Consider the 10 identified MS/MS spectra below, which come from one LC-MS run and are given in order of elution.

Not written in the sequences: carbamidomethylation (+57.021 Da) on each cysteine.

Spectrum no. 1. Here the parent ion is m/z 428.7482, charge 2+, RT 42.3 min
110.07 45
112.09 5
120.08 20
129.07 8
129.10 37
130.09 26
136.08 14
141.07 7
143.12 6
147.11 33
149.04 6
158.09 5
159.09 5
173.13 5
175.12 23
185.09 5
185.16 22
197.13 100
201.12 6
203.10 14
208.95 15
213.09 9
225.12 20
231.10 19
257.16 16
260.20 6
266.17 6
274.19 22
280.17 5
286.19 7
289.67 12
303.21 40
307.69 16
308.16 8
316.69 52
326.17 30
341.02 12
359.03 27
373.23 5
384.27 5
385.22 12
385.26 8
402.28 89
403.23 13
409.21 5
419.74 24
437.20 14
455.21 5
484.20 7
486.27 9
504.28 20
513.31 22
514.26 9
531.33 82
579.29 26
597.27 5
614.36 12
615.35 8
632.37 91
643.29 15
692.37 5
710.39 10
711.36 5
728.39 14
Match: [-17.0265]-QLTEVRK - 0.99
What each peak is:
110.07 45 ?
112.09 5 imm. R-NH3
120.08 20 ?
129.07 8 ?
129.10 37 y1-H2O+
130.09 26 y1-NH3+
136.08 14 ?
141.07 7 ?
143.12 6 ?
147.11 33 y1+
149.04 6 ?
158.09 5 ?
159.09 5 ?
173.13 5 ?
175.12 23 ?
185.09 5 ?
185.16 22 ?
197.13 100 a2+
201.12 6 ?
203.10 14 internal TE-CO
208.95 15 ?
213.09 9 internal TE-H2O
225.12 20 b2+
231.10 19 internal TE
257.16 16 y4-H2O++
260.20 6 ?
266.17 6 y4++
274.19 22 ?
280.17 5 ?
286.19 7 y2-NH3+
289.67 12 ?
303.21 40 y2+
307.69 16 y5-H2O++
308.16 8 b3-H2O+
316.69 52 y5++
326.17 30 b3+
341.02 12 ?
359.03 27 ?
373.23 5 y6++
384.27 5 y3-H2O+
385.22 12 internal EVR
385.26 8 y3-NH3+
402.28 89 y3+
403.23 13 ?
409.21 5 ?
419.74 24 prec-H2O++
437.20 14 b4-H2O+
455.21 5 b4+
484.20 7 ?
486.27 9 internal TEVR
504.28 20 ?
513.31 22 y4-H2O+
514.26 9 ?
531.33 82 y4+
579.29 26 ?
597.27 5 ?
614.36 12 y5-H2O+
615.35 8 ?
632.37 91 y5+
643.29 15 ?
692.37 5 b6-H2O+
710.39 10 b6+
711.36 5 ?
728.39 14 ?

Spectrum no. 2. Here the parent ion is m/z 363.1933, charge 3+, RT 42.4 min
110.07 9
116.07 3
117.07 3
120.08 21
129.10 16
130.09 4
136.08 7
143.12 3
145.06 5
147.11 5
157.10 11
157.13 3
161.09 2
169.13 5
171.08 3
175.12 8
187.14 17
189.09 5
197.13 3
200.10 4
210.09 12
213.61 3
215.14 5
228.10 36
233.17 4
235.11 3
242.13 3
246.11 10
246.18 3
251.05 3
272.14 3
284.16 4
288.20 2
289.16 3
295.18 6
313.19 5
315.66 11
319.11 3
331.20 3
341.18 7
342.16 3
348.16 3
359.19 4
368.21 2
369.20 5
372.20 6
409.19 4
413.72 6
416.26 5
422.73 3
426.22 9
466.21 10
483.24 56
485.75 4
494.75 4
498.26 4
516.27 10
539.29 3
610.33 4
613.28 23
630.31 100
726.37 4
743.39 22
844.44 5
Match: VGSTIFGHRN - 0.99
What each peak is:
110.07 9 imm. H
116.07 3 ?
117.07 3 internal GS-CO
120.08 21 imm. F
129.10 16 a2+
130.09 4 ?
136.08 7 ?
143.12 3 ?
145.06 5 internal GS
147.11 5 ?
157.10 11 b2+
157.13 3 ?
161.09 2 internal ST-CO
169.13 5 ?
171.08 3 internal ST-H2O
175.12 8 ?
187.14 17 internal TI-CO
189.09 5 internal ST
197.13 3 internal TI-H2O
200.10 4 ?
210.09 12 ?
213.61 3 y3++
215.14 5 internal TI
228.10 36 internal GST-H2O
233.17 4 ?
235.11 3 ?
242.13 3 y4++
246.11 10 internal GST
246.18 3 ?
251.05 3 ?
272.14 3 y2-NH3+
284.16 4 ?
288.20 2 ?
289.16 3 y2+
295.18 6 ?
313.19 5 ?
315.66 11 y5++
319.11 3 ?
331.20 3 ?
341.18 7 ?
342.16 3 internal FGH
348.16 3 ?
359.19 4 internal GSTI
368.21 2 ?
369.20 5 ?
372.20 6 y6++
409.19 4 y3-NH3+
413.72 6 y7-H2O++
416.26 5 ?
422.73 3 y7++
426.22 9 y3+
466.21 10 y4-NH3+
483.24 56 y4+
485.75 4 y9-H2O++
494.75 4 y9++
498.26 4 internal FGHR
516.27 10 ?
539.29 3 ?
610.33 4 ?
613.28 23 y5-NH3+
630.31 100 y5+
726.37 4 y6-NH3+
743.39 22 y6+
844.44 5 y7+

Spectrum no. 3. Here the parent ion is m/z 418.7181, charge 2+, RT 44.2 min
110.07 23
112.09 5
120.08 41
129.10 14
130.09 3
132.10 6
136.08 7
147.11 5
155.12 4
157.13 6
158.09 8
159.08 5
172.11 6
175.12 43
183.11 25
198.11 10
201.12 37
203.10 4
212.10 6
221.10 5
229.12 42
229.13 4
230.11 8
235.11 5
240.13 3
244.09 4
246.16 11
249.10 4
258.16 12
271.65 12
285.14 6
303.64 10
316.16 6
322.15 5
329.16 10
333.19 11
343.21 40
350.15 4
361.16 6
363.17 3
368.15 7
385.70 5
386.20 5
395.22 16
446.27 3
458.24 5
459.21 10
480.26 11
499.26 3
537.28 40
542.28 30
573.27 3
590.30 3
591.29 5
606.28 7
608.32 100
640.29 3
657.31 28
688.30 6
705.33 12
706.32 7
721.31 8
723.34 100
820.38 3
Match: IDAGFSAR - 0.99
What each peak is:
110.07 23 ?
112.09 5 imm. R-NH3
120.08 41 imm. F
129.10 14 ?
130.09 3 ?
132.10 6 ?
136.08 7 ?
147.11 5 ?
155.12 4 ?
157.13 6 ?
158.09 8 y1-NH3+
159.08 5 internal SA
172.11 6 ?
175.12 43 y1+
183.11 25 ?
198.11 10 ?
201.12 37 a2+
203.10 4 ?
212.10 6 ?
221.10 5 ?
229.12 42 b2+
229.13 4 y2-NH3+
230.11 8 ?
235.11 5 internal FS
240.13 3 ?
244.09 4 internal DAG
246.16 11 y2+
249.10 4 ?
258.16 12 ?
271.65 12 ?
285.14 6 ?
303.64 10 ?
316.16 6 y3-NH3+
322.15 5 ?
329.16 10 ?
333.19 11 y3+
343.21 40 ?
350.15 4 ?
361.16 6 ?
363.17 3 internal AGFS
368.15 7 ?
385.70 5 ?
386.20 5 ?
395.22 16 ?
446.27 3 ?
458.24 5 ?
459.21 10 ?
480.26 11 y4+
499.26 3 ?
537.28 40 y5+
542.28 30 ?
573.27 3 b6-H2O+
590.30 3 y6-H2O+
591.29 5 ?
606.28 7 ?
608.32 100 y6+
640.29 3 ?
657.31 28 ?
688.30 6 ?
705.33 12 y7-H2O+
706.32 7 y7-NH3+
721.31 8 ?
723.34 100 y7+
820.38 3 ?

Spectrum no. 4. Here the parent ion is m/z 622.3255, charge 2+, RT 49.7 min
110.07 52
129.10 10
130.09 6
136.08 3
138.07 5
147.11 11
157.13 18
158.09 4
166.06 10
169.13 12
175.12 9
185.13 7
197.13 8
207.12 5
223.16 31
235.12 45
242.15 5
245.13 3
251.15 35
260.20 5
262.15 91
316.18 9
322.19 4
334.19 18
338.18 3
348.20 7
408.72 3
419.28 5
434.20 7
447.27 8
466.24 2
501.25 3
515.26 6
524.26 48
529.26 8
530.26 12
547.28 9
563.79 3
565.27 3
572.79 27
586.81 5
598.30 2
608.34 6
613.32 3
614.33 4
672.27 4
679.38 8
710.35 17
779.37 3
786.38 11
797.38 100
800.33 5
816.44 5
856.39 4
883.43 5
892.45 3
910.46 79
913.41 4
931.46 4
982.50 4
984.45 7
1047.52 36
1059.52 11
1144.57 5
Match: VPHLSYIGDSR - 0.99
What each peak is:
110.07 52 imm. H
129.10 10 ?
130.09 6 ?
136.08 3 imm. Y
138.07 5 ?
147.11 11 ?
157.13 18 ?
158.09 4 y1-NH3+
166.06 10 ?
169.13 12 a2+
175.12 9 y1+
185.13 7 ?
197.13 8 b2+
207.12 5 internal PH-CO
223.16 31 internal HL-CO
235.12 45 internal PH
242.15 5 ?
245.13 3 y2-NH3+
251.15 35 internal HL
260.20 5 ?
262.15 91 y2+
316.18 9 b3-H2O+
322.19 4 ?
334.19 18 b3+
338.18 3 internal HLS
348.20 7 internal PHL
408.72 3 ?
419.28 5 a4+
434.20 7 y4+
447.27 8 b4+
466.24 2 ?
501.25 3 internal HLSY
515.26 6 y9-H2O++
524.26 48 y9++
529.26 8 ?
530.26 12 ?
547.28 9 y5+
563.79 3 y10-H2O++
565.27 3 ?
572.79 27 y10++
586.81 5 ?
598.30 2 internal PHLSY
608.34 6 ?
613.32 3 prec-H2O++
614.33 4 ?
672.27 4 ?
679.38 8 ?
710.35 17 y6+
779.37 3 y7-H2O+
786.38 11 ?
797.38 100 y7+
800.33 5 ?
816.44 5 ?
856.39 4 ?
883.43 5 ?
892.45 3 y8-H2O+
910.46 79 y8+
913.41 4 ?
931.46 4 ?
982.50 4 b9+
984.45 7 ?
1047.52 36 y9+
1059.52 11 ?
1144.57 5 y10+

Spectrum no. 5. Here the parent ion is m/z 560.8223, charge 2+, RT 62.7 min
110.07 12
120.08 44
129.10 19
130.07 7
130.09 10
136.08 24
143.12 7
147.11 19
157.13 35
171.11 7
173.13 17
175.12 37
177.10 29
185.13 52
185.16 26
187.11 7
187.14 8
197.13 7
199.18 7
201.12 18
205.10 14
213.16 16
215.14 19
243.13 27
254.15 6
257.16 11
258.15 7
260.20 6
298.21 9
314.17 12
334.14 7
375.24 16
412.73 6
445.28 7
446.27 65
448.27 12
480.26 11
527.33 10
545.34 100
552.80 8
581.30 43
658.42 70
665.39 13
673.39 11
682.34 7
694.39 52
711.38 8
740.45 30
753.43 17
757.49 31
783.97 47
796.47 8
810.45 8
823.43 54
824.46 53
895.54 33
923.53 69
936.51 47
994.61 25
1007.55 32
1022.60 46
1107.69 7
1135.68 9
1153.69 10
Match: IALEITTGFR - 0.99
What each peak is:
110.07 12 ?
120.08 44 imm. F
129.10 19 ?
130.07 7 ?
130.09 10 ?
136.08 24 ?
143.12 7 ?
147.11 19 ?
157.13 35 a2+
171.11 7 ?
173.13 17 ?
175.12 37 y1+
177.10 29 ?
185.13 52 b2+
185.16 26 ?
187.11 7 ?
187.14 8 ?
197.13 7 ?
199.18 7 ?
201.12 18 ?
205.10 14 ?
213.16 16 ?
215.14 19 ?
243.13 27 ?
254.15 6 ?
257.16 11 ?
258.15 7 ?
260.20 6 ?
298.21 9 b3+
314.17 12 internal ALE
334.14 7 ?
375.24 16 ?
412.73 6 ?
445.28 7 ?
446.27 65 ?
448.27 12 ?
480.26 11 y4+
527.33 10 ?
545.34 100 ?
552.80 8 ?
581.30 43 y5+
658.42 70 ?
665.39 13 ?
673.39 11 ?
682.34 7 ?
694.39 52 y6+
711.38 8 ?
740.45 30 ?
753.43 17 ?
757.49 31 ?
783.97 47 ?
796.47 8 ?
810.45 8 ?
823.43 54 y7+
824.46 53 ?
895.54 33 ?
923.53 69 ?
936.51 47 y8+
994.61 25 ?
1007.55 32 y9+
1022.60 46 ?
1107.69 7 ?
1135.68 9 ?
1153.69 10 ?
Another precursor seems to contribute: LSGLRPEAVVIVATVR [z=3] - 201.12: b2+, 258.15: b3+, 375.24: y3+, 446.27: y4+, 527.33: b5+, 545.34: y5+, 658.42: y6+, 753.43: b7+, 757.49: y7+, 824.46: b8+, 923.53: b9+, 1022.60: b10+, 1135.68: b11+, 1153.69: y11+

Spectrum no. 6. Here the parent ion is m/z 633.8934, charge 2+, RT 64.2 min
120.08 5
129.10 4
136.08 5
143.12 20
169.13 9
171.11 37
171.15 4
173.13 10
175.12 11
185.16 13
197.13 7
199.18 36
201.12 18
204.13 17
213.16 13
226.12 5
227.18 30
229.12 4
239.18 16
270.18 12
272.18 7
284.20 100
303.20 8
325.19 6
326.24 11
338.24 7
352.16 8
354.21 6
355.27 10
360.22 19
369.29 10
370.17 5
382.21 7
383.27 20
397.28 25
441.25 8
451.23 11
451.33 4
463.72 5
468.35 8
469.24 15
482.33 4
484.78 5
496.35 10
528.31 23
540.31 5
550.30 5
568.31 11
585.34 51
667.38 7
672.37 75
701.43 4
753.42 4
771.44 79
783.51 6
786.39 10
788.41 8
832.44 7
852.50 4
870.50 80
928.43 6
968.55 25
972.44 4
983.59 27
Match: GLLIVVSGPAGVGK - 0.99
What each peak is:
120.08 5 ?
129.10 4 y1-H2O+
136.08 5 ?
143.12 20 a2+
169.13 9 ?
171.11 37 b2+
171.15 4 ?
173.13 10 ?
175.12 11 ?
185.16 13 internal IV-CO
197.13 7 ?
199.18 36 internal LL-CO
201.12 18 ?
204.13 17 y2+
213.16 13 internal IV
226.12 5 internal GPA
227.18 30 internal LL
229.12 4 ?
239.18 16 ?
270.18 12 ?
272.18 7 ?
284.20 100 b3+
303.20 8 y3+
325.19 6 internal PAGV
326.24 11 internal LIV
338.24 7 ?
352.16 8 ?
354.21 6 ?
355.27 10 ?
360.22 19 y4+
369.29 10 a4+
370.17 5 ?
382.21 7 internal PAGVG
383.27 20 ?
397.28 25 b4+
441.25 8 ?
451.23 11 ?
451.33 4 ?
463.72 5 ?
468.35 8 a5+
469.24 15 ?
482.33 4 ?
484.78 5 ?
496.35 10 b5+
528.31 23 y6+
540.31 5 ?
550.30 5 ?
568.31 11 y7-NH3+
585.34 51 y7+
667.38 7 ?
672.37 75 y8+
701.43 4 ?
753.42 4 y9-H2O+
771.44 79 y9+
783.51 6 ?
786.39 10 ?
788.41 8 ?
832.44 7 ?
852.50 4 y10-H2O+
870.50 80 y10+
928.43 6 ?
968.55 25 ?
972.44 4 ?
983.59 27 y11+

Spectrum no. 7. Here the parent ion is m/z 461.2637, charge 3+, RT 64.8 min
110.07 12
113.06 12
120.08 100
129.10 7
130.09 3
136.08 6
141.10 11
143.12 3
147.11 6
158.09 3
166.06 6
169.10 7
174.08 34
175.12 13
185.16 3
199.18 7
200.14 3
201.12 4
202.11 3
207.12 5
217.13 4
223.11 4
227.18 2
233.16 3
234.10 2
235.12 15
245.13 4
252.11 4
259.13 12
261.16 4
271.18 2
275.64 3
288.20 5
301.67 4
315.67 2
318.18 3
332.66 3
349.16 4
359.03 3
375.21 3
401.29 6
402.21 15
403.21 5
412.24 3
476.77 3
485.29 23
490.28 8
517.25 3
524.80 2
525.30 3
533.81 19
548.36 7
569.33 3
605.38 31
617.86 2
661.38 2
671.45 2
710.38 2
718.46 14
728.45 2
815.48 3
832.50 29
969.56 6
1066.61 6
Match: FPAPHNLGFLLR - 0.99
What each peak is:
110.07 12 imm. H
113.06 12 ?
120.08 100 imm. F
129.10 7 ?
130.09 3 ?
136.08 6 ?
141.10 11 internal PA-CO
143.12 3 ?
147.11 6 ?
158.09 3 y1-NH3+
166.06 6 ?
169.10 7 internal PA
174.08 34 ?
175.12 13 y1+
185.16 3 ?
199.18 7 internal LL-CO
200.14 3 ?
201.12 4 ?
202.11 3 ?
207.12 5 internal PH-CO
217.13 4 a2+
223.11 4 ?
227.18 2 internal LL
233.16 3 ?
234.10 2 ?
235.12 15 internal PH
245.13 4 b2+
252.11 4 internal HN
259.13 12 ?
261.16 4 ?
271.18 2 y2-NH3+
275.64 3 b5++
288.20 5 y2+
301.67 4 ?
315.67 2 ?
318.18 3 internal LGF
332.66 3 b6++
349.16 4 internal PHN
359.03 3 ?
375.21 3 ?
401.29 6 y3+
402.21 15 ?
403.21 5 internal PAPH
412.24 3 y11+++
476.77 3 y8-NH3++
485.29 23 y8++
490.28 8 ?
517.25 3 internal PAPHN
524.80 2 ?
525.30 3 y9-NH3++
533.81 19 y9++
548.36 7 y4+
569.33 3 y10++
605.38 31 y5+
617.86 2 y11++
661.38 2 ?
671.45 2 ?
710.38 2 ?
718.46 14 y6+
728.45 2 ?
815.48 3 y7-NH3+
832.50 29 y7+
969.56 6 y8+
1066.61 6 y9+

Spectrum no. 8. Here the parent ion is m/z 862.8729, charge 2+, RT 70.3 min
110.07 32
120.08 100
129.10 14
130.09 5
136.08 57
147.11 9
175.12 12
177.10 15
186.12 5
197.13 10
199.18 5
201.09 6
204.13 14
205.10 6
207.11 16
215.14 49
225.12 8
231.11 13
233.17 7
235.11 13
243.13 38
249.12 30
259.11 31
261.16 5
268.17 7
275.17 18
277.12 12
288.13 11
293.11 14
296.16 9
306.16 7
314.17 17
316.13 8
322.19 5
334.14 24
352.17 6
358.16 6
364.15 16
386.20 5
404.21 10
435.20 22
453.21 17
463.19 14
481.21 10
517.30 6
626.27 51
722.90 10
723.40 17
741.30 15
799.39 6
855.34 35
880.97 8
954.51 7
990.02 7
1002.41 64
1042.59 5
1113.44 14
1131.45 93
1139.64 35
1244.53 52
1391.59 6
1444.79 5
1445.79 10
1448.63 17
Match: EFGFIEFNDGSCFR - 0.99
What each peak is:
110.07 32 ?
120.08 100 imm. F
129.10 14 ?
130.09 5 ?
136.08 57 ?
147.11 9 ?
175.12 12 y1+
177.10 15 internal FG-CO
186.12 5 ?
197.13 10 ?
199.18 5 ?
201.09 6 ?
204.13 14 ?
205.10 6 internal FG
207.11 16 ?
215.14 49 ?
225.12 8 ?
231.11 13 ?
233.17 7 internal FI-CO
235.11 13 ?
243.13 38 ?
249.12 30 a2+
259.11 31 b2-H2O+
261.16 5 internal FI
268.17 7 ?
275.17 18 ?
277.12 12 b2+
288.13 11 ?
293.11 14 ?
296.16 9 ?
306.16 7 ?
314.17 17 ?
316.13 8 b3-H2O+
322.19 5 y2+
334.14 24 b3+
352.17 6 internal FGF
358.16 6 ?
364.15 16 ?
386.20 5 ?
404.21 10 ?
435.20 22 ?
453.21 17 a4+
463.19 14 b4-H2O+
481.21 10 b4+
517.30 6 ?
626.27 51 y5+
722.90 10 ?
723.40 17 ?
741.30 15 y6+
799.39 6 ?
855.34 35 y7+
880.97 8 ?
954.51 7 ?
990.02 7 ?
1002.41 64 y8+
1042.59 5 ?
1113.44 14 y9-H2O+
1131.45 93 y9+
1139.64 35 ?
1244.53 52 y10+
1391.59 6 y11+
1444.79 5 ?
1445.79 10 ?
1448.63 17 y12+
Another precursor seems to contribute: ELAYEAFSIDPAHPAVQNLLEAGK [z=3] - 147.11: y1+, 204.13: y2+, 243.13: b2+, 275.17: y3+, 314.17: b3+, 404.21: y4+, 517.30: y5+, 1042.59: y10+, 1139.64: y11+, 1444.79: y14+

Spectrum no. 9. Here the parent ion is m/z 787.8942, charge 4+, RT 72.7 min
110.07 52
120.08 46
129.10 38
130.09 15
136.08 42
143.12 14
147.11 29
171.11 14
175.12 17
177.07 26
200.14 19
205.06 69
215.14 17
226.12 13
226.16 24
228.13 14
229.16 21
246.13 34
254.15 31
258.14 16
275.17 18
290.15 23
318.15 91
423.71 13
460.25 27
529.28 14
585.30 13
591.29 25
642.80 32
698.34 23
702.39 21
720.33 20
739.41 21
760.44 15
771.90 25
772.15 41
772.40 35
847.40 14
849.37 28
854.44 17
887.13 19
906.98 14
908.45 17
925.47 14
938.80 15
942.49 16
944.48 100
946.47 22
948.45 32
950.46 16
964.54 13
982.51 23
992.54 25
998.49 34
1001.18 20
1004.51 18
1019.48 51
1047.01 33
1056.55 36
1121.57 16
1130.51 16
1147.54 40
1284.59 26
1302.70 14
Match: M[+15.9949]GIGDVTRPLPPAVIEAMHQAVEEMGQQK - 0.99
What each peak is:
110.07 52 imm. H
120.08 46 ?
129.10 38 y1-H2O+
130.09 15 y1-NH3+
136.08 42 ?
143.12 14 internal GI-CO
147.11 29 y1+
171.11 14 internal GI
175.12 17 ?
177.07 26 a2+
200.14 19 ?
205.06 69 b2+
215.14 17 ?
226.12 13 ?
226.16 24 ?
228.13 14 internal GIG
229.16 21 ?
246.13 34 ?
254.15 31 b3-CH4SO+
258.14 16 y2-NH3+
275.17 18 y2+
290.15 23 a3+
318.15 91 b3+
423.71 13 b8++
460.25 27 y4+
529.28 14 ?
585.30 13 ?
591.29 25 y5+
642.80 32 y11++
698.34 23 y19+++
702.39 21 ?
720.33 20 y6+
739.41 21 ?
760.44 15 ?
771.90 25 prec-CH4SO++++
772.15 41 prec-CH4SO++++ M+1
772.40 35 prec-CH4SO++++ M+2
847.40 14 ?
849.37 28 y7+
854.44 17 ?
887.13 19 y24+++
906.98 14 ?
908.45 17 ?
925.47 14 y25+++
938.80 15 ?
942.49 16 ?
944.48 100 y26+++
946.47 22 ?
948.45 32 y8+
950.46 16 ?
964.54 13 ?
982.51 23 ?
992.54 25 ?
998.49 34 y18++
1001.18 20 y28+++
1004.51 18 ?
1019.48 51 y9+
1047.01 33 y19++
1056.55 36 b10+
1121.57 16 ?
1130.51 16 y10-NH3+
1147.54 40 y10+
1284.59 26 y11+
1302.70 14 ?

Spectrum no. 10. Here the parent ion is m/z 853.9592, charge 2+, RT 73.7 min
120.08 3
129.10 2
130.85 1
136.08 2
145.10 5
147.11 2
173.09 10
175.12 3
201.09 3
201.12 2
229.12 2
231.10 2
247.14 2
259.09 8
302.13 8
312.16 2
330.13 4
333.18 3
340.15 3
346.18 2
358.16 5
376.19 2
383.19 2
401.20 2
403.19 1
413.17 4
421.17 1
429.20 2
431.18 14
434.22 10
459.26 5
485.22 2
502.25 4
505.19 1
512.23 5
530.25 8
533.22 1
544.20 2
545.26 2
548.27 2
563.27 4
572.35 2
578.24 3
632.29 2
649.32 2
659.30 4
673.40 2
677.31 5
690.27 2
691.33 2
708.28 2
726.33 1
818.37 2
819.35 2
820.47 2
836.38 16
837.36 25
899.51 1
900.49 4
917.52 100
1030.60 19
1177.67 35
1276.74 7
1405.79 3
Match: TAEEVFIPFTIGGGLR - 0.99
What each peak is:
120.08 3 imm. F
129.10 2 ?
130.85 1 ?
136.08 2 ?
145.10 5 a2+
147.11 2 ?
173.09 10 b2+
175.12 3 y1+
201.09 3 internal AE
201.12 2 internal EV-CO
229.12 2 internal EV
231.10 2 internal EE-CO
247.14 2 internal VF
259.09 8 internal EE
302.13 8 b3+
312.16 2 ?
330.13 4 internal AEE
333.18 3 ?
340.15 3 internal EEV-H2O
346.18 2 internal PFT
358.16 5 internal EEV
376.19 2 internal EVF
383.19 2 ?
401.20 2 ?
403.19 1 ?
413.17 4 b4-H2O+
421.17 1 ?
429.20 2 internal AEEV
431.18 14 b4+
434.22 10 ?
459.26 5 y5+
485.22 2 ?
502.25 4 a5+
505.19 1 ?
512.23 5 b5-H2O+
530.25 8 b5+
533.22 1 ?
544.20 2 ?
545.26 2 ?
548.27 2 ?
563.27 4 ?
572.35 2 y6+
578.24 3 ?
632.29 2 ?
649.32 2 a6+
659.30 4 b6-H2O+
673.40 2 y7+
677.31 5 b6+
690.27 2 ?
691.33 2 ?
708.28 2 ?
726.33 1 ?
818.37 2 ?
819.35 2 ?
820.47 2 y8+
836.38 16 ?
837.36 25 ?
899.51 1 y9-H2O+
900.49 4 y9-NH3+
917.52 100 y9+
1030.60 19 y10+
1177.67 35 y11+
1276.74 7 y12+
1405.79 3 y13+

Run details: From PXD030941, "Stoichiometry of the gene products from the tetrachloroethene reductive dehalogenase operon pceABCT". Taxonomy: Dehalobacter restrictus. Digest: trypsin. MS2 spectra: HCD, acquired on Orbitrap Exploris 480.